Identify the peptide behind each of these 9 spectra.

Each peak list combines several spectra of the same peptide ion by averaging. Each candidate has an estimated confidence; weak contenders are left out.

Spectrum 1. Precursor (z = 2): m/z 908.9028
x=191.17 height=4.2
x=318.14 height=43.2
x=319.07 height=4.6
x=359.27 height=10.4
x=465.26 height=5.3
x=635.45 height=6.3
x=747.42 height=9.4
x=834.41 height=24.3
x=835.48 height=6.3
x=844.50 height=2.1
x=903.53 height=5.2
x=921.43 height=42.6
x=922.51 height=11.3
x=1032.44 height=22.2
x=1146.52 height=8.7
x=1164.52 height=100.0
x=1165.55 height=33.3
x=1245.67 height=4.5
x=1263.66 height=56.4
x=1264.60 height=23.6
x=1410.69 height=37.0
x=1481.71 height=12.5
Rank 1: ATYAFVDQSSDDASSPR 99%
Bonds covered: 8 of 16
Fragment annotation: 359.27 = y(3) | 747.42 = y(7) | 834.41 = y(8) | 921.43 = y(9) | 1164.52 = y(11) | 1263.66 = y(12) | 1410.69 = y(13) | 1481.71 = y(14) | 903.53 = y(9)-H2O | 1032.44 = y(10)-NH3 | 1146.52 = y(11)-H2O | 1245.67 = y(12)-H2O | 318.14 = b(3)-H2O | 635.45 = b(6)-H2O | 835.48 = y(8) iso1 | 922.51 = y(9) iso1 | 1165.55 = y(11) iso1 | 1264.60 = y(12) iso1

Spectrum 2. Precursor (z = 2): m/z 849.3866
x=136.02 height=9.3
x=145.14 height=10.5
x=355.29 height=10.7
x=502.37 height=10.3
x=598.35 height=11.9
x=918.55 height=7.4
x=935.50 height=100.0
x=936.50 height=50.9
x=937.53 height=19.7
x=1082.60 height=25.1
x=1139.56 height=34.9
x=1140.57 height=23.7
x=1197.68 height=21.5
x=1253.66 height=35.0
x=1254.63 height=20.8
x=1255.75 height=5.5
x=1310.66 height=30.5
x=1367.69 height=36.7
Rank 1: ATASGGGGGFSGGGGSNMLR 90%
Bonds covered: 7 of 19
Fragment annotation: 935.50 = y(10) | 1082.60 = y(11) | 1139.56 = y(12) | 1253.66 = y(14) | 1310.66 = y(15) | 1367.69 = y(16) | 502.37 = b(7) | 918.55 = y(10)-NH3 | 598.35 = b(9)-H2O | 145.14 = a(2) | 936.50 = y(10) iso1 | 1140.57 = y(12) iso1 | 1254.63 = y(14) iso1

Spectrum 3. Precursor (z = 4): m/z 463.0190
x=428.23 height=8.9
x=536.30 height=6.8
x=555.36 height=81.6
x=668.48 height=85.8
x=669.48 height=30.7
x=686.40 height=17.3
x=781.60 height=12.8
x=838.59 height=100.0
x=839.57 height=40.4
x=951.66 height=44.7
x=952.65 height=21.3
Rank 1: AIEETAAVILGILHDRK 90%
Bonds covered: 6 of 16
Fragment annotation: 555.36 = y(4) | 668.48 = y(5) | 781.60 = y(6) | 838.59 = y(7) | 951.66 = y(8) | 686.40 = b(7) | 669.48 = y(5) iso1 | 839.57 = y(7) iso1 | 952.65 = y(8) iso1

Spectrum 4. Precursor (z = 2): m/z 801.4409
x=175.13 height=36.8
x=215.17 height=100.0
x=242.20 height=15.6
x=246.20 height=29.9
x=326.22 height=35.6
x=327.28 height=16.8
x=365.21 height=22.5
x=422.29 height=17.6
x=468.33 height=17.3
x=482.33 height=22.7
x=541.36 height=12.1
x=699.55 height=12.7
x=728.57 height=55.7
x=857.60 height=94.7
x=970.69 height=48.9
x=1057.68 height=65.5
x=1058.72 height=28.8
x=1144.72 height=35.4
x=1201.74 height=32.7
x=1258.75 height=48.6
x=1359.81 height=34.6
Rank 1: ELTGGSSLEANIALVK 99%
Bonds covered: 9 of 15
Fragment annotation: 246.20 = y(2) | 728.57 = y(7) | 857.60 = y(8) | 970.69 = y(9) | 1057.68 = y(10) | 1144.72 = y(11) | 1201.74 = y(12) | 1258.75 = y(13) | 1359.81 = y(14) | 326.22 = b(3)-H2O | 215.17 = a(2) | 1058.72 = y(10) iso1

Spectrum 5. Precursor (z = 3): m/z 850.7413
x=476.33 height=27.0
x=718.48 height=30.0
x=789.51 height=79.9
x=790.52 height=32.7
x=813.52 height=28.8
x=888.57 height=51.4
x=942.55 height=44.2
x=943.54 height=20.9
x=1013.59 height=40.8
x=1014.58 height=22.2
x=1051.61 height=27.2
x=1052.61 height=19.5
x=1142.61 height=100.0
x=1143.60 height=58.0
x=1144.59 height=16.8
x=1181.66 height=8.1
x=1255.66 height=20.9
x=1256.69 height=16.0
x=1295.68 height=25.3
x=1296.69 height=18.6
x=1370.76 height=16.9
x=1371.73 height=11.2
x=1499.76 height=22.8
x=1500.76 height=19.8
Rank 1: DGLRELEEAEIDEYVAEIEAEK 99%
Bonds covered: 11 of 21
Fragment annotation: 476.33 = y(4) | 718.48 = y(6) | 789.51 = y(7) | 888.57 = y(8) | 1051.61 = y(9) | 1295.68 = y(11) | 813.52 = b(7) | 942.55 = b(8) | 1013.59 = b(9) | 1142.61 = b(10) | 1255.66 = b(11) | 1370.76 = b(12) | 1499.76 = b(13) | 790.52 = y(7) iso1 | 943.54 = b(8) iso1 | 1014.58 = b(9) iso1 | 1052.61 = y(9) iso1 | 1143.60 = b(10) iso1 | 1256.69 = b(11) iso1 | 1296.69 = y(11) iso1 | 1371.73 = b(12) iso1 | 1500.76 = b(13) iso1

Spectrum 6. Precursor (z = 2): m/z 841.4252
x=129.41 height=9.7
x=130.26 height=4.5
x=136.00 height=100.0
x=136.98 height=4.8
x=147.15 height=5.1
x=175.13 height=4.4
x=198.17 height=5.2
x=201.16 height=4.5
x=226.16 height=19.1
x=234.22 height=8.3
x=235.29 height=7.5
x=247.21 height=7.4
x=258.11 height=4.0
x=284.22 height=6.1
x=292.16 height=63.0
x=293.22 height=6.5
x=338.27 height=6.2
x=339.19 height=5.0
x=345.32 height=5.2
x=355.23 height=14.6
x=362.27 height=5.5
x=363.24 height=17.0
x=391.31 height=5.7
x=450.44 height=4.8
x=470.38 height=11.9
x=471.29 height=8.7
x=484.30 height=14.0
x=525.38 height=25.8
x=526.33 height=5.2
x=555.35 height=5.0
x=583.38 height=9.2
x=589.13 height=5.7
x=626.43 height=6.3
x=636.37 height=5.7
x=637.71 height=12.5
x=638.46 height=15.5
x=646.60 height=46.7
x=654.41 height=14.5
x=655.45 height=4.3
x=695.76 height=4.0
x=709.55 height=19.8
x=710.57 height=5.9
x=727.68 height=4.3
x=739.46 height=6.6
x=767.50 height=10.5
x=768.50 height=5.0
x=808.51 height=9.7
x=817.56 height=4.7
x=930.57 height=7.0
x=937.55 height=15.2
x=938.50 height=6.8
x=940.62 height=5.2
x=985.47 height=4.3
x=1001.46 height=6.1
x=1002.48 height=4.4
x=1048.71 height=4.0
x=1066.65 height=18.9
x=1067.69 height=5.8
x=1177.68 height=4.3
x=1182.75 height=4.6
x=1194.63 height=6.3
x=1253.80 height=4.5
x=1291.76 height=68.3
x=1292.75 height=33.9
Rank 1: AGYVPQEEVAIYQSK 99%
Bonds covered: 12 of 14
Fragment annotation: 147.15 = y(1) | 234.22 = y(2) | 362.27 = y(3) | 525.38 = y(4) | 638.46 = y(5) | 709.55 = y(6) | 808.51 = y(7) | 937.55 = y(8) | 1066.65 = y(9) | 1194.63 = y(10) | 1291.76 = y(11) | 646.60 = y(11)++ | 292.16 = b(3) | 391.31 = b(4) | 345.32 = y(3)-NH3 | 1048.71 = y(9)-H2O | 1177.68 = y(10)-NH3 | 637.71 = y(11)-H2O++ | 470.38 = b(5)-H2O | 363.24 = a(4) | 136.00 = imm. Y | 526.33 = y(4) iso1 | 710.57 = y(6) iso1 | 938.50 = y(8) iso1 | 1067.69 = y(9) iso1 | 1292.75 = y(11) iso1

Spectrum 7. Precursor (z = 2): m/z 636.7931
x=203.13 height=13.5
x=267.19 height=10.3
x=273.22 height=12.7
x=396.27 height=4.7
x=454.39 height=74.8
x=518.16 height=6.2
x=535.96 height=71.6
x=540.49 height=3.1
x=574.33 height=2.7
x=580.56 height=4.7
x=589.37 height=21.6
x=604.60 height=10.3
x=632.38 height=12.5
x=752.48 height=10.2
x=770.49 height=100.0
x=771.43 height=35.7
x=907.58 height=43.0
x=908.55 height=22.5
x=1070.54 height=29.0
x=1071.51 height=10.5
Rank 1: AMYHEELSHR 90%
Bonds covered: 4 of 9
Fragment annotation: 770.49 = y(6) | 907.58 = y(7) | 454.39 = y(7)++ | 1070.54 = y(8) | 535.96 = y(8)++ | 203.13 = b(2) | 632.38 = b(5) | 752.48 = y(6)-H2O | 771.43 = y(6) iso1 | 908.55 = y(7) iso1 | 1071.51 = y(8) iso1

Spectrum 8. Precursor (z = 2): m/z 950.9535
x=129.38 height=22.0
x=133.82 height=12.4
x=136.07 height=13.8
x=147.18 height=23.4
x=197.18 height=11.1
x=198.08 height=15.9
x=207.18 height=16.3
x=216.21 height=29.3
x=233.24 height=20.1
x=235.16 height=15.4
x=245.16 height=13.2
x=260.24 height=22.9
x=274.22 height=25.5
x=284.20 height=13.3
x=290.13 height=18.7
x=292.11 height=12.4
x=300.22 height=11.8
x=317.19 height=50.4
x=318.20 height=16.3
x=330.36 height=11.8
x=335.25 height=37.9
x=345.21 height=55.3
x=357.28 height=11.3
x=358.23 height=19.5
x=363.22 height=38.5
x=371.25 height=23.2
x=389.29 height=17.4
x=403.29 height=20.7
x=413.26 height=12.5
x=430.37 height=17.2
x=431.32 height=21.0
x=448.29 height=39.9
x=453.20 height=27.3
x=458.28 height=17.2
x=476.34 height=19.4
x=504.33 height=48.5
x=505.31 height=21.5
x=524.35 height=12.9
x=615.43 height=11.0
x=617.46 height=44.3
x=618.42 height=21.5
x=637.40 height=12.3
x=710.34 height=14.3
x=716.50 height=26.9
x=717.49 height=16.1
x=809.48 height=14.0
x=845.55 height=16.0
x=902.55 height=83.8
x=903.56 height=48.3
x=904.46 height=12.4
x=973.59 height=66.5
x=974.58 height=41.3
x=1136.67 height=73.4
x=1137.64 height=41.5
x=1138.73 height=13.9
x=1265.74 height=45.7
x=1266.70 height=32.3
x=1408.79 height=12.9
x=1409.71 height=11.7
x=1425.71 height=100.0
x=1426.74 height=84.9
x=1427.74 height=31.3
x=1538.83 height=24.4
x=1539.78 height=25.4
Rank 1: AGSFIC(cam)EYAGEVIDELK 99%
Bonds covered: 14 of 16
Fragment annotation: 147.18 = y(1) | 260.24 = y(2) | 389.29 = y(3) | 504.33 = y(4) | 617.46 = y(5) | 716.50 = y(6) | 845.55 = y(7) | 902.55 = y(8) | 973.59 = y(9) | 1136.67 = y(10) | 1265.74 = y(11) | 1425.71 = y(12) | 1538.83 = y(13) | 216.21 = b(3) | 363.22 = b(4) | 476.34 = b(5) | 371.25 = y(3)-H2O | 1408.79 = y(12)-NH3 | 198.08 = b(3)-H2O | 345.21 = b(4)-H2O | 458.28 = b(5)-H2O | 335.25 = a(4) | 448.29 = a(5) | 136.07 = imm. Y | 505.31 = y(4) iso1 | 717.49 = y(6) iso1 | 903.56 = y(8) iso1 | 974.58 = y(9) iso1 | 1137.64 = y(10) iso1 | 1266.70 = y(11) iso1 | 1409.71 = y(12)-NH3 iso1 | 1426.74 = y(12) iso1 | 1539.78 = y(13) iso1

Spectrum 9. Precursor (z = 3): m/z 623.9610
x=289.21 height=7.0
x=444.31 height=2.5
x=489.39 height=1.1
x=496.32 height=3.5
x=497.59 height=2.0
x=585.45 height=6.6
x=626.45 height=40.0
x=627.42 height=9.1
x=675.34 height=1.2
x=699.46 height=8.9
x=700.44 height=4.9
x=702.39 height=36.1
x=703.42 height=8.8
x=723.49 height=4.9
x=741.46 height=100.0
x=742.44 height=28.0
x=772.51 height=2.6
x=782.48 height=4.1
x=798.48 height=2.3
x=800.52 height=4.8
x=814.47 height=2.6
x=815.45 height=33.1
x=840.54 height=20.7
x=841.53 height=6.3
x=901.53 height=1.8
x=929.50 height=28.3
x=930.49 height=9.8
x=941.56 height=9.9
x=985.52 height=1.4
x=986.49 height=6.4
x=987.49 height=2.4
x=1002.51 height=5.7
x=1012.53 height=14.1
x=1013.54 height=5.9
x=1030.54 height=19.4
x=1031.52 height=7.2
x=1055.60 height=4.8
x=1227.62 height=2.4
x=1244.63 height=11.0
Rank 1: DDARDEINTVDLSHNR 90%
Bonds covered: 7 of 15
Fragment annotation: 289.21 = y(2) | 626.45 = y(5) | 741.46 = y(6) | 840.54 = y(7) | 941.56 = y(8) | 1055.60 = y(9) | 702.39 = b(6) | 815.45 = b(7) | 929.50 = b(8) | 1030.54 = b(9) | 1244.63 = b(11) | 496.32 = y(4)-NH3 | 798.48 = b(7)-NH3 | 1012.53 = b(9)-H2O | 1227.62 = b(11)-NH3 | 782.48 = b(14)-H2O++ | 627.42 = y(5) iso1 | 703.42 = b(6) iso1 | 742.44 = y(6) iso1 | 841.53 = y(7) iso1 | 930.49 = b(8) iso1 | 1031.52 = b(9) iso1

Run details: This one is from Zea mays. Note that fragmentation was by HCD. Fragment masses are of low resolution, good to about 0.5 m/z.